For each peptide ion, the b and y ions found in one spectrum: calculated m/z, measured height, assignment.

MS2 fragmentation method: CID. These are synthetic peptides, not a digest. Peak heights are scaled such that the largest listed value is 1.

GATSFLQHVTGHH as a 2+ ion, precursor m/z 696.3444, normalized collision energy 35
230.114;0.006 "b3"
293.136;0.008 "y2"
317.146;0.006 "b4"
344.170;0.005 "y6++"
350.157;0.042 "y3"
421.711;0.002 "b8++"
451.205;0.109 "y4"
464.214;0.021 "b5"
464.741;0.021 "y8++"
471.246;0.003 "b9++"
521.769;0.002 "b10++"
538.275;0.034 "y9++"
550.273;0.095 "y5"
550.280;0.095 "b11++"
577.298;0.030 "b6"
581.791;0.055 "y10++"
618.810;0.088 "b12++"
632.315;0.104 "y11++"
687.332;1.000 "y6"
705.357;0.016 "b7"
815.391;0.097 "y7"
842.416;0.079 "b8"
928.475;0.135 "y8"
941.484;0.172 "b9"
1042.532;0.107 "b10"
1075.543;0.042 "y9"
1099.553;0.029 "b11"
1162.575;0.017 "y10"
1236.612;0.251 "b12"
1263.623;0.003 "y11"

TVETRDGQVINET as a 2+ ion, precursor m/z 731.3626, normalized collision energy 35
249.108;0.021 "y2"
330.166;0.017 "b3"
351.674;0.001 "b6++"
363.151;0.142 "y3"
380.185;0.001 "b7++"
431.214;0.009 "b4"
444.215;0.004 "b8++"
476.235;0.137 "y4"
493.749;0.033 "b9++"
516.259;0.002 "y9++"
550.291;0.066 "b10++"
566.783;0.016 "y10++"
575.304;0.126 "y5"
587.315;0.101 "b5"
607.312;0.113 "b11++"
631.305;0.182 "y11++"
671.833;1.000 "b12++"
680.839;0.018 "y12++"
702.342;0.060 "b6"
703.362;0.073 "y6"
759.363;0.032 "b7"
760.384;0.036 "y7"
875.411;0.058 "y8"
887.422;0.291 "b8"
986.490;0.493 "b9"
1031.512;0.033 "y9"
1099.574;0.765 "b10"
1132.559;0.083 "y10"
1213.617;0.139 "b11"
1261.602;0.081 "y11"
1342.660;0.002 "b12"

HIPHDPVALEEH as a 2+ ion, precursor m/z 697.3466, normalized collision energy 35
251.150;0.219 "b2"
285.119;0.011 "y2"
348.203;0.001 "b3"
349.174;0.001 "b6++"
349.179;0.001 "y6++"
414.162;0.012 "y3"
434.227;0.002 "b8++"
455.219;0.001 "y8++"
485.262;0.010 "b4"
490.769;0.004 "b9++"
523.749;0.034 "y9++"
527.246;0.018 "y4"
555.291;0.008 "b10++"
572.275;0.186 "y10++"
598.283;0.021 "y5"
600.289;0.082 "b5"
619.812;0.026 "b11++"
628.817;0.045 "y11++"
697.342;0.001 "b6"
697.352;0.001 "y6"
794.404;0.164 "y7"
796.410;0.017 "b7"
867.447;0.013 "b8"
909.431;0.041 "y8"
980.531;0.023 "b9"
1046.490;0.011 "y9"
1109.574;0.035 "b10"
1143.543;1.000 "y10"
1238.616;0.055 "b11"
1256.627;0.004 "y11"

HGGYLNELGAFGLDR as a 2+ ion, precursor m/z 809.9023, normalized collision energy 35
252.109;0.039 "b3"
290.146;0.035 "y2"
368.193;0.005 "y7++"
386.175;0.004 "b7++"
403.230;0.064 "y3"
415.172;0.190 "b4"
424.735;0.009 "y8++"
460.251;0.225 "y4"
471.227;0.008 "b9++"
489.256;0.011 "y9++"
506.746;0.008 "b10++"
528.257;0.258 "b5"
546.278;0.014 "y10++"
580.280;0.016 "b11++"
602.820;0.016 "y11++"
607.320;0.410 "y5"
642.299;0.196 "b6"
665.333;0.027 "b13++"
678.357;0.260 "y6"
684.351;0.025 "y12++"
712.862;0.076 "y13++"
735.378;1.000 "y7"
741.373;0.095 "y14++"
771.342;0.353 "b7"
848.462;0.759 "y8"
884.426;0.407 "b8"
941.448;0.124 "b9"
977.505;0.507 "y9"
1012.485;0.326 "b10"
1091.548;0.949 "y10"
1159.553;0.331 "b11"
1204.632;0.623 "y11"
1216.575;0.070 "b12"
1329.659;0.071 "b13"
1367.695;0.250 "y12"
1424.717;0.906 "y13"
1444.686;0.292 "b14"
1481.738;0.525 "y14"

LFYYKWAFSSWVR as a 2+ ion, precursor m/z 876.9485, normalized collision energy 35
261.160;0.042 "b2"
274.187;0.007 "y2"
391.203;0.002 "y6++"
424.223;0.170 "b3"
451.234;0.002 "b6++"
460.267;0.033 "y3"
519.761;0.002 "y8++"
547.299;0.089 "y4"
560.287;0.032 "b8++"
583.809;0.058 "y9++"
587.286;0.056 "b4"
634.331;0.198 "y5"
647.319;0.006 "b10++"
665.341;0.071 "y10++"
715.381;0.045 "b5"
740.358;0.002 "b11++"
746.872;0.258 "y11++"
781.399;0.274 "y6"
820.406;0.080 "y12++"
852.436;0.500 "y7"
901.461;0.153 "b6"
972.498;0.113 "b7"
1038.516;1.000 "y8"
1119.566;0.079 "b8"
1166.611;0.226 "y9"
1206.598;0.032 "b9"
1293.630;0.013 "b10"
1329.674;0.093 "y10"
1479.710;0.008 "b11"
1492.737;0.035 "y11"
1578.778;0.020 "b12"
1639.806;0.001 "y12"

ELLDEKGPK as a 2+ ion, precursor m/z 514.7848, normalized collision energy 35
147.113;0.008 "y1"
215.145;0.007 "y4++"
243.134;0.063 "b2"
244.166;0.021 "y2"
301.187;0.006 "y3"
337.179;0.249 "y6++"
356.218;0.188 "b3"
364.695;0.002 "b6++"
393.206;0.006 "b7++"
393.721;0.029 "y7++"
429.282;0.036 "y4"
471.245;0.031 "b4"
558.325;0.006 "y5"
600.288;0.005 "b5"
673.352;1.000 "y6"
728.383;0.004 "b6"
785.404;0.259 "b7"
786.436;0.875 "y7"
882.457;0.036 "b8"
899.520;0.027 "y8"

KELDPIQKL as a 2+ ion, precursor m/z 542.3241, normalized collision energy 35
251.173;0.002 "y4++"
258.145;0.043 "b2"
260.197;0.114 "y2"
292.158;0.002 "b5++"
299.700;0.002 "y5++"
348.700;0.004 "b6++"
357.213;0.005 "y6++"
371.229;0.116 "b3"
388.255;0.042 "y3"
412.729;0.011 "b7++"
476.777;0.049 "b8++"
478.277;0.003 "y8++"
486.256;1.000 "b4"
501.340;0.009 "y4"
583.309;0.026 "b5"
598.392;0.906 "y5"
696.393;0.209 "b6"
713.419;0.089 "y6"
824.451;0.374 "b7"
826.503;0.144 "y7"
952.546;0.038 "b8"
955.546;0.218 "y8"

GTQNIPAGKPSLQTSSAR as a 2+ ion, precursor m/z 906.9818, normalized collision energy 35
287.135;0.002 "b3"
333.188;0.004 "y3"
401.178;0.041 "b4"
420.220;0.010 "y4"
434.238;0.009 "b9++"
473.751;0.003 "y9++"
514.262;0.090 "b5"
521.268;0.019 "y5"
526.280;0.002 "b11++"
537.799;0.004 "y10++"
566.309;0.004 "y11++"
611.315;0.009 "b6"
649.326;0.019 "y6"
650.354;0.124 "y13++"
682.352;0.010 "b7"
697.375;0.001 "b14++"
706.896;0.034 "y14++"
739.373;0.014 "b8"
762.410;0.012 "y7"
784.407;0.007 "b16++"
819.926;0.030 "b17++"
827.947;0.021 "y16++"
849.442;0.019 "y8"
867.468;0.035 "b9"
878.471;0.005 "y17++"
946.495;0.445 "y9"
964.521;0.003 "b10"
1051.553;0.003 "b11"
1074.590;0.035 "y10"
1131.612;0.075 "y11"
1164.637;0.009 "b12"
1202.649;0.036 "y12"
1292.696;0.012 "b13"
1299.702;1.000 "y13"
1393.743;0.004 "b14"
1412.786;0.013 "y14"
1480.775;0.003 "b15"
1526.828;0.009 "y15"
1567.807;0.003 "b16"
1638.845;0.008 "b17"
1654.887;0.001 "y16"

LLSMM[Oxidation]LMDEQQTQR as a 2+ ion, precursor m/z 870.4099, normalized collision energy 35
303.178;0.087 "y2"
314.207;0.042 "b3"
404.225;0.360 "y3"
445.248;0.012 "b4"
518.230;0.004 "y8++"
532.284;0.383 "y4"
592.283;0.162 "b5"
648.290;0.107 "y10++"
660.342;0.533 "y5"
705.367;0.287 "b6"
713.810;0.244 "y11++"
757.326;0.488 "y12++"
789.385;0.446 "y6"
813.868;0.089 "y13++"
836.408;0.260 "b7"
904.412;1.000 "y7"
951.435;0.243 "b8"
1035.452;0.930 "y8"
1080.477;0.145 "b9"
1148.536;0.553 "y9"
1208.536;0.177 "b10"
1295.572;0.303 "y10"
1336.595;0.233 "b11"
1426.612;0.052 "y11"
1437.642;0.077 "b12"
1513.644;0.111 "y12"
1565.701;0.102 "b13"

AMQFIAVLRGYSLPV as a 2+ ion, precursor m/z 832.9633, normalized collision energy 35
328.223;0.096 "y3"
331.143;0.003 "b3"
396.224;0.007 "y7++"
415.255;0.104 "y4"
452.766;0.010 "y8++"
478.212;0.005 "b4"
502.300;0.023 "y9++"
544.308;0.032 "b10++"
591.296;0.034 "b5"
594.361;0.007 "y11++"
625.839;0.076 "b11++"
635.340;0.150 "y6"
662.333;0.053 "b6"
667.895;0.015 "y12++"
669.355;0.183 "b12++"
725.897;0.162 "b13++"
731.924;0.070 "y13++"
761.401;0.184 "b7"
774.424;0.519 "b14++"
791.441;0.201 "y7"
797.445;0.136 "y14++"
874.486;0.127 "b8"
904.525;0.096 "y8"
1003.594;0.061 "y9"
1030.587;0.208 "b9"
1074.631;0.056 "y10"
1087.608;0.040 "b10"
1187.715;0.017 "y11"
1250.671;0.358 "b11"
1334.783;0.024 "y12"
1337.703;0.265 "b12"
1450.787;1.000 "b13"
1462.842;0.005 "y13"

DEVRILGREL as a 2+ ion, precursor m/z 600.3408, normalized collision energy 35
245.077;0.034 "b2"
261.145;0.003 "y2"
294.179;0.001 "y5++"
307.169;0.001 "b5++"
344.145;0.010 "b3"
363.711;0.002 "b6++"
392.222;0.002 "b7++"
417.246;0.009 "y3"
428.772;0.013 "y7++"
470.272;0.103 "b8++"
474.267;0.064 "y4"
478.306;1.000 "y8++"
500.246;0.033 "b4"
534.793;0.122 "b9++"
542.827;0.595 "y9++"
587.351;0.060 "y5"
613.330;0.009 "b5"
700.435;0.084 "y6"
726.414;0.054 "b6"
783.436;0.016 "b7"
856.536;0.001 "y7"
939.537;0.006 "b8"
955.605;0.006 "y8"
1068.580;0.002 "b9"